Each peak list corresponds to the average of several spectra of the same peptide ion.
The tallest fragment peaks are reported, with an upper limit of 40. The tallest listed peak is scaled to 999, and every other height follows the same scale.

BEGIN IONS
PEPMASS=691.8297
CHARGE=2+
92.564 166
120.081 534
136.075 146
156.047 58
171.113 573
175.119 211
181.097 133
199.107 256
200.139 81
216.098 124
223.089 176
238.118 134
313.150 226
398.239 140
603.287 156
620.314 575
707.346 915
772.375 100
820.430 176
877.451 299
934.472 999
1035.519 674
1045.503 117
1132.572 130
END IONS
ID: FCPTGGISPANYR (near certain)
Formula: C61H91N17O18S
Peaks accounted for:
175.119	y1
620.314	y5
707.346	y6
820.430	y7
877.451	y8
934.472	y9
1035.519	y10
1132.572	y11
603.287	y5-NH3
223.089	a2
171.113	internal GI
181.097	internal PT-H2O
199.107	internal PT
216.098	internal TGG
313.150	internal PTGG
120.081	immonium F
136.075	immonium Y

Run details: The sample derives from Escherichia coli. Dissociation method: HCD.